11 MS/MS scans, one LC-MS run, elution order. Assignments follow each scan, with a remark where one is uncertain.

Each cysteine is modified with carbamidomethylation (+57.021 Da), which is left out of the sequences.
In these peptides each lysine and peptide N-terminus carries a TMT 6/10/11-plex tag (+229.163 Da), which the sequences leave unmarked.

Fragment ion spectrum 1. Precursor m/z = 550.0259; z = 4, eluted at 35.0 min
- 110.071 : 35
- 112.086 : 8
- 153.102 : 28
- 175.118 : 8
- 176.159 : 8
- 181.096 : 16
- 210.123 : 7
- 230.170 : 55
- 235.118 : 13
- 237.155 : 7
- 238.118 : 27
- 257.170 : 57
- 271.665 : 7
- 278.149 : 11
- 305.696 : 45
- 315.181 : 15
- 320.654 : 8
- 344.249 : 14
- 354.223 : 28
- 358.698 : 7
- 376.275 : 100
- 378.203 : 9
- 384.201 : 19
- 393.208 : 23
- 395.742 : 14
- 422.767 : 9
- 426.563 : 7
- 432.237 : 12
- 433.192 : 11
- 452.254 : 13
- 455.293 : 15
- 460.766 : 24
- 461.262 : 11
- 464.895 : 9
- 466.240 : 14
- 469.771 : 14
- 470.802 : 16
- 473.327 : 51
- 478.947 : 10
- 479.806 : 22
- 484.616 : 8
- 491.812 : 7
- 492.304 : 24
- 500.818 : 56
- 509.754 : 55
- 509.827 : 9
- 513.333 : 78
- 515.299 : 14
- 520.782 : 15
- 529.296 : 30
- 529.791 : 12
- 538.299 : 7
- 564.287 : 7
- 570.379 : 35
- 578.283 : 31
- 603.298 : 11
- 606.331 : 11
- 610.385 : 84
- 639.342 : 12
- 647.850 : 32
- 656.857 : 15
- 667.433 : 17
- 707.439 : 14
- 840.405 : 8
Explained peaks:
110.071	imm(H)
112.086	imm(R-NH3)
230.170	whole tag
235.118	HP internal
257.170	y2^2+
305.696	y3^2+
354.223	y4^2+
376.275	y1
395.742	y5-H3PO4^2+
455.293	b2-H3PO4
460.766	b6-H3PO4^2+
466.240	PRPD internal
509.754	b6^2+
513.333	y2
529.296	b7-H3PO4^2+
578.283	b7^2+
603.298	PRPDH internal
606.331	b9-H3PO4^2+
610.385	y3
707.439	y4
Peptide: RS(ph)PRPDHPGT(ph)PPHK
ID confidence: 0.99
Monoisotopic mass: 2196.0760 Da
Precursor mass error: -0.7 ppm
Share of listed intensity explained: 51%
Cleavages seen: 6 of 13

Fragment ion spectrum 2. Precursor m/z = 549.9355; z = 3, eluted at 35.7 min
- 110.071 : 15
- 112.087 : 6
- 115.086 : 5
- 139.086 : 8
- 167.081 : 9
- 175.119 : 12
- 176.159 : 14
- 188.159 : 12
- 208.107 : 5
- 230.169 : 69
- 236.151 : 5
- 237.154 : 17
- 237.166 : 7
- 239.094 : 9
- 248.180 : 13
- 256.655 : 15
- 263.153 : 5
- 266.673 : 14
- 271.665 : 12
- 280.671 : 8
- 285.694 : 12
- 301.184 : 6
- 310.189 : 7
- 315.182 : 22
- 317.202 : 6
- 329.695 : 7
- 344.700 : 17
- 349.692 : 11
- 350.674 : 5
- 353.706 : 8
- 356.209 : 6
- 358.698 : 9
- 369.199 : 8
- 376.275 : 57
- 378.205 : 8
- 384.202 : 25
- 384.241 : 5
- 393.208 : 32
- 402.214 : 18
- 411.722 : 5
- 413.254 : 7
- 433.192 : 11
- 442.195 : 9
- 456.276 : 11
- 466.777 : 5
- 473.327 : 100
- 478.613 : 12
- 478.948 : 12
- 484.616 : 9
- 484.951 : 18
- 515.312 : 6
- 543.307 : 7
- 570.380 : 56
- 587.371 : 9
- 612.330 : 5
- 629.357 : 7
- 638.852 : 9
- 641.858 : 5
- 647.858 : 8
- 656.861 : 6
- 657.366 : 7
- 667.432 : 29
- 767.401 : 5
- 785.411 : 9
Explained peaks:
112.087	imm(R-NH3)
230.169	whole tag
237.154	b2^2+
237.166	y2^2+
271.665	b3-H2O^2+
280.671	b3^2+
285.694	y3^2+
315.182	b4-H3PO4^2+
317.202	b1
358.698	b5-H3PO4^2+
376.275	y1
442.195	b6-H3PO4^2+
456.276	b2-NH3
473.327	y2
543.307	b3-NH3
570.380	y3
629.357	b4-H3PO4
667.432	y4
Peptide: SRSS(ph)SS(ph)PPPK
ID confidence: 0.75
Competing matches: SRS(ph)SSS(ph)PPPK (confidence 0.15)

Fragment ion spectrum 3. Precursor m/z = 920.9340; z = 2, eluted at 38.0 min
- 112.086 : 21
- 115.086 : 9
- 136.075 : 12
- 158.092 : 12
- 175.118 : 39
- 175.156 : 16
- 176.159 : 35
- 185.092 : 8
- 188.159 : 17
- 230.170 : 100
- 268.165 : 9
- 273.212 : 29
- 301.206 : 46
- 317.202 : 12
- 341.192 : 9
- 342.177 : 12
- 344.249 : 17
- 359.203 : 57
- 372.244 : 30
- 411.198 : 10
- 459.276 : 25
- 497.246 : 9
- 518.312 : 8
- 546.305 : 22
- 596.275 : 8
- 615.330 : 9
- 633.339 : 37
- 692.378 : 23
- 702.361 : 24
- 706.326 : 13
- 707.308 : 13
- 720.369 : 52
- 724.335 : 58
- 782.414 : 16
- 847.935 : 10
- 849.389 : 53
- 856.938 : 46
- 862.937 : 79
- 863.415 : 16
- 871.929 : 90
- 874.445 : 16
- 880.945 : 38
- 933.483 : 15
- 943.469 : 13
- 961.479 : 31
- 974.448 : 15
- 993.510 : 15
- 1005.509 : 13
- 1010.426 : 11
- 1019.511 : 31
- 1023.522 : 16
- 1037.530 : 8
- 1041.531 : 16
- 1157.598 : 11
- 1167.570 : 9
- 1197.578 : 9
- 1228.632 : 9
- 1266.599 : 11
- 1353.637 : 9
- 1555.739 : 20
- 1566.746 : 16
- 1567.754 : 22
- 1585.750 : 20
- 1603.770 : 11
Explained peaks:
112.086	imm(R-NH3)
158.092	y1-NH3
175.118	y1
230.170	whole tag
268.165	PVA internal
273.212	a1
301.206	b1
341.192	y3-H2O
342.177	y3-NH3
344.249	a2
359.203	y3
372.244	b2
459.276	b3
518.312	a4
546.305	b4
615.330	b5-H2O
633.339	b5
692.378	a6
702.361	b6-H2O
720.369	b6
782.414	y8-H3PO4
874.445	b8
933.483	a9
943.469	b9-H2O
961.479	b9
1023.522	y11-H3PO4
1157.598	b11
1197.578	y13-H3PO4
1228.632	b12
Peptide: AASSSSPGSPVASS(ph)PSR
ID confidence: 0.90
Competing matches: AASSSSPGSPVAS(ph)SPSR (confidence 0.05)
Monoisotopic mass: 1839.8567 Da
Precursor mass error: -1.8 ppm
Share of listed intensity explained: 48%
Cleavages seen: 12 of 16

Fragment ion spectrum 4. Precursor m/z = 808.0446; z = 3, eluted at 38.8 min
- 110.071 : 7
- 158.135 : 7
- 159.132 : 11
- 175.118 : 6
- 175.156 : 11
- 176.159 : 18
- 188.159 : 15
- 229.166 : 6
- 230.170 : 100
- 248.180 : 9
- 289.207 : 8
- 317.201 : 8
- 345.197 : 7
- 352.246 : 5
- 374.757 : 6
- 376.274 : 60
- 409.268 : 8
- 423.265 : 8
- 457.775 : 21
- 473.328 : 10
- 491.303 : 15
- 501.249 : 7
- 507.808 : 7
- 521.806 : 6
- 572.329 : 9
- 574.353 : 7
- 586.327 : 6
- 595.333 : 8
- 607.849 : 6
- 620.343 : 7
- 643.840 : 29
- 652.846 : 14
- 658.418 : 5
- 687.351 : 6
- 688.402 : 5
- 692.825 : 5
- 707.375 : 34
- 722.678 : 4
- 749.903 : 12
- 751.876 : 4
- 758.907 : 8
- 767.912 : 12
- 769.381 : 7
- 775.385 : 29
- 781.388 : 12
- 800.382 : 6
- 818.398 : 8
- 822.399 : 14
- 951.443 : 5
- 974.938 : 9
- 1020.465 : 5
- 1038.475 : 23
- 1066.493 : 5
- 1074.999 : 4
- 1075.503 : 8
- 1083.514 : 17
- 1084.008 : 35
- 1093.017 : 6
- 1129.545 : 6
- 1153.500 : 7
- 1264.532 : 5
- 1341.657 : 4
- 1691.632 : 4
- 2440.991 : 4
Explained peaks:
230.170	whole tag
289.207	a1
317.201	b1
376.274	y1
423.265	b4^2+
457.775	b5-H3PO4^2+
491.303	y2
521.806	b6-H3PO4^2+
586.327	b7-H3PO4^2+
620.343	y3
643.840	b8-H3PO4^2+
687.351	b9-H3PO4^2+
692.825	b8^2+
707.375	y4
751.876	b10-H3PO4^2+
775.385	prec-H3PO4^3+
822.399	y5
951.443	y6
974.938	b14-H3PO4^2+
1020.465	y7-H2O
1038.475	y7
1153.500	y8
1264.532	y9-H2O
1691.632	y12
Peptide: SGKNS(ph)QEDSEDSEDK
ID confidence: 0.99
Monoisotopic mass: 2421.1153 Da
Precursor mass error: -1.4 ppm
Share of listed intensity explained: 54%
Cleavages seen: 11 of 14

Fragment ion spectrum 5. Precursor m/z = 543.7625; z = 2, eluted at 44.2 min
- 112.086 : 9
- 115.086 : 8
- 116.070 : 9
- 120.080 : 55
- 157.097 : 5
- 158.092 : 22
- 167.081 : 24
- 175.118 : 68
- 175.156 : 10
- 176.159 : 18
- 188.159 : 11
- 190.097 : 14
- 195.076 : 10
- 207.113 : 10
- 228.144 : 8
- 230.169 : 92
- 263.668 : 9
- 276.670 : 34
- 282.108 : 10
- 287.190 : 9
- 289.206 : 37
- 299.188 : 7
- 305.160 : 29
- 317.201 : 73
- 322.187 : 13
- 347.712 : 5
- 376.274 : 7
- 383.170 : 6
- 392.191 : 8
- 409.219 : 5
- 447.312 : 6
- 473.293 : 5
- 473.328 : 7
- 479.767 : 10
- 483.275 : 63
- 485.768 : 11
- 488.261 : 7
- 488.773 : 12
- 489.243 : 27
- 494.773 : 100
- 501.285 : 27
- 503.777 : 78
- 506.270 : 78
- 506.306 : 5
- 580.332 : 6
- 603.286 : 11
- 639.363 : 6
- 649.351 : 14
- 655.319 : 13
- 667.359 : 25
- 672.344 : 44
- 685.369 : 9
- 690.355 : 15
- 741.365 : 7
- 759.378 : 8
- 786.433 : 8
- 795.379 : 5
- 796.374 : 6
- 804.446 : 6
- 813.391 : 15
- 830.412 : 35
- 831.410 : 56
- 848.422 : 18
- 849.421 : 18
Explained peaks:
112.086	imm(R-NH3)
120.080	imm(F)
158.092	y1-NH3
175.118	y1
230.169	whole tag
289.206	a1
305.160	y2-NH3
317.201	b1
322.187	y2
392.191	y3-NH3
409.219	y3
483.275	b3-H3PO4
488.261	y4-H2O
489.243	y4-NH3
494.773	prec-H3PO4^2+
506.270	y4
580.332	b4-H3PO4
667.359	b5-H3PO4
672.344	y6-H3PO4
Peptide: SPS(ph)PSFR
ID confidence: 0.95
Monoisotopic mass: 1085.5110 Da
Precursor mass error: -0.5 ppm
Share of listed intensity explained: 55%
Cleavages seen: 5 of 6

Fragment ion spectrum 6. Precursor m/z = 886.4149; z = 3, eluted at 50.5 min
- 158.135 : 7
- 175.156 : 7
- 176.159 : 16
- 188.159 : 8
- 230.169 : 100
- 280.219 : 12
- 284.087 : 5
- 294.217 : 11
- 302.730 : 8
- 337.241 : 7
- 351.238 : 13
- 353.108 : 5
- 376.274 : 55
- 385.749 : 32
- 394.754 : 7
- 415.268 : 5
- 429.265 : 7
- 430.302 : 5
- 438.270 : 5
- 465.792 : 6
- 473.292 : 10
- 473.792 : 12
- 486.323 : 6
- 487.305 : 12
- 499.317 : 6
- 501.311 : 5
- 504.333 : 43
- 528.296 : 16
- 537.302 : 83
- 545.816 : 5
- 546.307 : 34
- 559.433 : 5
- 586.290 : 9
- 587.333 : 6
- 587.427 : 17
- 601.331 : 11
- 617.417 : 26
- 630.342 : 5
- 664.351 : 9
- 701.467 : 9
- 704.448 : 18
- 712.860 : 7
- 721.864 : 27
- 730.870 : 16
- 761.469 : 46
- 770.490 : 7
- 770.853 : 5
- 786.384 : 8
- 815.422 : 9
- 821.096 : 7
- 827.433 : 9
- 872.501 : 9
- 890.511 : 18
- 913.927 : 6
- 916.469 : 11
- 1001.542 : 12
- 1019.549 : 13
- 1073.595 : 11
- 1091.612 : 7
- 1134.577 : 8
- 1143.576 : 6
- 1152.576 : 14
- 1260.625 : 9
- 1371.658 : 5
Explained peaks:
230.169	whole tag
294.217	b1^2+
351.238	b2^2+
376.274	y1
385.749	b3-H3PO4^2+
429.265	b4-H3PO4^2+
486.323	y2-H2O
487.305	y2-NH3
504.333	y2
537.302	b6-H3PO4^2+
559.433	a1
586.290	b6^2+
587.427	b1
601.331	b7-H3PO4^2+
617.417	y3
701.467	b2
704.448	y4
761.469	y5
770.490	b3-H3PO4
770.853	b10-H3PO4^2+
872.501	y6-H2O
890.511	y6
1001.542	y7-H2O
1019.549	y7
1073.595	b6-H3PO4
1134.577	y8
1260.625	y10-H3PO4
Peptide: KNS(ph)STDQGS(ph)DEEGSLQK
ID confidence: 0.70
Competing matches: KNSS(ph)TDQGS(ph)DEEGSLQK (confidence 0.15); KNSST(ph)DQGS(ph)DEEGSLQK (confidence 0.10)

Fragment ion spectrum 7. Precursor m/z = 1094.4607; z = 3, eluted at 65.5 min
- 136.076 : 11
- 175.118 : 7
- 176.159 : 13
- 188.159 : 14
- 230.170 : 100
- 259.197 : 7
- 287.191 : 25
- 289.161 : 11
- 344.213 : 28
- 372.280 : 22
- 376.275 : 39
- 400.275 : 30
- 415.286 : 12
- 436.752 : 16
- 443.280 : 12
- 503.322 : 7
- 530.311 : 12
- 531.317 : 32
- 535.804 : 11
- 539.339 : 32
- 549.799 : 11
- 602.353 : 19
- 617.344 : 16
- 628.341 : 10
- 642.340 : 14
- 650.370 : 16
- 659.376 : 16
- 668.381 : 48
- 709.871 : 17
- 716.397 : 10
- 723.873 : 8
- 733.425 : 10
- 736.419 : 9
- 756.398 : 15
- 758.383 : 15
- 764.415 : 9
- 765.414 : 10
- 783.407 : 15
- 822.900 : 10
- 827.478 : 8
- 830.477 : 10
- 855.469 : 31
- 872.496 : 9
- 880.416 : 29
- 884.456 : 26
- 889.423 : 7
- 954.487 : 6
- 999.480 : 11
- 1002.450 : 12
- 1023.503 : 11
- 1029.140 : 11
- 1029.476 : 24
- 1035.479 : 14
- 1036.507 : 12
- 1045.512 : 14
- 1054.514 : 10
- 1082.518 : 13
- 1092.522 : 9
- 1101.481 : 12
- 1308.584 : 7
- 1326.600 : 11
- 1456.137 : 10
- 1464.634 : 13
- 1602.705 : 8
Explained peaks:
136.076	imm(Y)
230.170	whole tag
259.197	a1
287.191	b1
372.280	a2
376.275	y1
400.275	b2
436.752	b7^2+
503.322	a3
531.317	b3
539.339	y2
549.799	b9^2+
602.353	b4
642.340	b11^2+
650.370	y3-H2O
659.376	b5
668.381	y3
716.397	b6
723.873	b12^2+
758.383	b13-H3PO4^2+
783.407	y4
822.900	b14-H3PO4^2+
855.469	b7-NH3
872.496	b7
880.416	b15-H3PO4^2+
884.456	y5
999.480	y6
1002.450	b17-H3PO4^2+
1082.518	y7-H3PO4
1326.600	y9-H3PO4
Peptide: GLMAGGRPEGQYS(ph)EDEDT(ph)DTDEYK
ID confidence: 0.99
Monoisotopic mass: 3280.3562 Da
Precursor mass error: +1.2 ppm
Share of listed intensity explained: 62%
Cleavages seen: 16 of 23

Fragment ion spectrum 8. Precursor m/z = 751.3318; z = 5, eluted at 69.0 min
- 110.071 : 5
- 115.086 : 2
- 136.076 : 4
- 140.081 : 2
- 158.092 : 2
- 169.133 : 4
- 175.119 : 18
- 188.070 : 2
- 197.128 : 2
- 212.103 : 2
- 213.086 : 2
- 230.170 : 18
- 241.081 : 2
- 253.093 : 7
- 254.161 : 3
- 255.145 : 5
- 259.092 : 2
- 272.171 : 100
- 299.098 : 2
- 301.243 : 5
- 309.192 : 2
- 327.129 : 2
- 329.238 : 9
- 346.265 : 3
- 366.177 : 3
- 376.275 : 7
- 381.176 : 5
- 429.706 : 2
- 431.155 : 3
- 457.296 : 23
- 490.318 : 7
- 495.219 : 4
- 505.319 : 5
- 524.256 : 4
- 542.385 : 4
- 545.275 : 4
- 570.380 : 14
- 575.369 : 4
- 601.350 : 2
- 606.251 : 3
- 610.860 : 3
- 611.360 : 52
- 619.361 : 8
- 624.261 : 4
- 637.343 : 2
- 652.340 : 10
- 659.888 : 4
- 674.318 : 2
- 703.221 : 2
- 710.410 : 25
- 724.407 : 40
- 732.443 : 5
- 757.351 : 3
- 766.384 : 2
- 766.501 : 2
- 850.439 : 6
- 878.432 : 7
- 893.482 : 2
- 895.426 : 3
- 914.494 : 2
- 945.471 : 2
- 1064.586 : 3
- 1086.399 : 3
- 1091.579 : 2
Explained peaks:
110.071	imm(H)
136.076	imm(Y)
158.092	y1-NH3
169.133	PV-CO internal
175.119	y1
197.128	PV internal
213.086	PD internal
230.170	whole tag
241.081	EE-H2O internal
253.093	HD internal
254.161	y2-H2O
255.145	y2-NH3
259.092	EE internal
272.171	y2
301.243	a1
329.238	b1
366.177	IHD internal
457.296	b2
495.219	EIHD internal
505.319	b7^2+
524.256	y4
542.385	a3
570.380	b3
611.360	b9^2+
637.343	y5
652.340	PVSRPD internal
659.888	b10^2+
724.407	b11^2+
766.384	y6
766.501	b5
895.426	y7
914.494	b15-H3PO4^2+
Peptide: VQIPVSRPDPEPVS(ph)DNEEDSY(ph)DEEIHDPR
ID confidence: 0.50
Competing matches: VQIPVSRPDPEPVS(ph)DNEEDS(ph)YDEEIHDPR (confidence 0.35); VQIPVSRPDPEPVSDNEEDS(ph)Y(ph)DEEIHDPR (confidence 0.10)

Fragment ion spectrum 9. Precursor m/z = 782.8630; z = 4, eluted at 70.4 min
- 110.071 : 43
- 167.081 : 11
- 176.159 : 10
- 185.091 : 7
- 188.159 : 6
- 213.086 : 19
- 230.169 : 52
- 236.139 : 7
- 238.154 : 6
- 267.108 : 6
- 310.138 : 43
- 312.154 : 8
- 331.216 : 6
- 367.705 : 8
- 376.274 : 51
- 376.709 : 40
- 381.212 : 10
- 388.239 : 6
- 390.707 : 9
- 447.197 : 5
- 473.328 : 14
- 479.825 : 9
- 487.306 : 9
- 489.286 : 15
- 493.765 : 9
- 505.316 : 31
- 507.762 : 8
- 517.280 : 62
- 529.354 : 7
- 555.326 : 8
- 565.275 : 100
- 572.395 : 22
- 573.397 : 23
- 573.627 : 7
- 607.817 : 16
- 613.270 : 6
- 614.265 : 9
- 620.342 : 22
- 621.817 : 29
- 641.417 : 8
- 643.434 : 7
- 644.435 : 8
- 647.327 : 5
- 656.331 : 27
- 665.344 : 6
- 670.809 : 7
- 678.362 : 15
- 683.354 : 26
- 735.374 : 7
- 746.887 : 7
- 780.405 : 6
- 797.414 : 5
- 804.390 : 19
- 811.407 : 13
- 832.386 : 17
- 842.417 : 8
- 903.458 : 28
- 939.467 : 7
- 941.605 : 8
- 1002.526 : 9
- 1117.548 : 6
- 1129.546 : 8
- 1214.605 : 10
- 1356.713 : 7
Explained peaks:
110.071	imm(H)
185.091	PD-CO internal
213.086	PD internal
230.169	whole tag
267.108	HE internal
310.138	PPD internal
312.154	PDV internal
331.216	b1
376.274	y1
388.239	b2
447.197	PPHD internal
487.306	y2-H2O
489.286	a3
505.316	y2
507.762	b8-H3PO4^2+
517.280	b3
565.275	b9-H3PO4^2+
614.265	b9^2+
620.342	y3
621.817	b10-H3PO4^2+
656.331	y10-H3PO4^2+
670.809	b10^2+
678.362	b11-H3PO4^2+
683.354	b5-H3PO4
735.374	y4
746.887	b12-H3PO4^2+
780.405	b6-H3PO4
804.390	y5-H3PO4
811.407	b13-H3PO4^2+
903.458	y6-H3PO4
1002.526	y7-H3PO4
1117.548	y8-H3PO4
1129.546	b9-H3PO4
1214.605	y9-H3PO4
Peptide: TGEPS(ph)PPHDILHEPPDVVS(ph)DDEK
ID confidence: 0.99
Monoisotopic mass: 3127.4194 Da
Precursor mass error: +1.1 ppm
Share of listed intensity explained: 70%
Cleavages seen: 9 of 22

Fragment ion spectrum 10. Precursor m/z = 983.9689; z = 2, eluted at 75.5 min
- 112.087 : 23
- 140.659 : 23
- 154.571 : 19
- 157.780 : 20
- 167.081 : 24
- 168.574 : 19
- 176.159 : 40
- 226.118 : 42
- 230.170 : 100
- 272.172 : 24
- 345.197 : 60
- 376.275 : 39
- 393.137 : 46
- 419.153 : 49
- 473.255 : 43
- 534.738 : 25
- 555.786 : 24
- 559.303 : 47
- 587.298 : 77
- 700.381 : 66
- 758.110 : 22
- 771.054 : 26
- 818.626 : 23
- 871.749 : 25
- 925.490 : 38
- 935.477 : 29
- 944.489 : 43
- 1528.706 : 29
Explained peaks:
112.087	imm(R-NH3)
230.170	whole tag
345.197	b1
473.255	b2
559.303	a3
587.298	b3
700.381	b4
925.490	b6
Peptide: DQNLPQILEES(ph)RSE
ID confidence: 0.50
Competing matches: DQNLPQILEESRS(ph)E (confidence 0.40)

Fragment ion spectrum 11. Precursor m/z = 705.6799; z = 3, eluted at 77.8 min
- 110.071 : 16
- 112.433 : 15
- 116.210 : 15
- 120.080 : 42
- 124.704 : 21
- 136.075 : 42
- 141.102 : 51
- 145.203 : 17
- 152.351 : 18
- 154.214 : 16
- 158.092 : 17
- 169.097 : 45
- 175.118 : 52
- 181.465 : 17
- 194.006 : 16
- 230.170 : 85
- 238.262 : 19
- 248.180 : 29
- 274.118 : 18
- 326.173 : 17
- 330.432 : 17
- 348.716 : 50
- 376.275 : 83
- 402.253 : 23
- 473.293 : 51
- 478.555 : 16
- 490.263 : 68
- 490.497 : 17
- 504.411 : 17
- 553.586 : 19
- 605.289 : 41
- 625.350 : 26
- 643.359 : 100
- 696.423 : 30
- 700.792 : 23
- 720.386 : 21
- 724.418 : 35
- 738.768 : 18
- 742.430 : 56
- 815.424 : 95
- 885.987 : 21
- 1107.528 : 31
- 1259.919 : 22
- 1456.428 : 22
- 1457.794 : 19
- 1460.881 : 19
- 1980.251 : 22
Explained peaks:
136.075	imm(Y)
158.092	y1-NH3
175.118	y1
230.170	whole tag
326.173	PLD internal
402.253	b2
473.293	b3
490.263	y4
605.289	y5
643.359	b5-H3PO4
742.430	b6-H3PO4
815.424	y7
1107.528	y9
Peptide: TAATS(ph)VPAYEPLDSLDR
ID confidence: 0.70
Competing matches: TAAT(ph)SVPAYEPLDSLDR (confidence 0.30)

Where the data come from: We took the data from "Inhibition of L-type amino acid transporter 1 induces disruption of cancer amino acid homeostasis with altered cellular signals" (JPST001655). The specimen is from Homo sapiens. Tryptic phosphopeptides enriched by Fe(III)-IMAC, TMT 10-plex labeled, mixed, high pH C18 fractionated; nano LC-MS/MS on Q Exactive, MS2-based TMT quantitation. Conditions of this sample: material: biliary tract cancer cells; strain: KKU-055; time: 30 min; extract: Fe(III)-IMAC phosphopeptide enrichment. The proteins were cleaved with trypsin. Acquisition instrument: Q Exactive.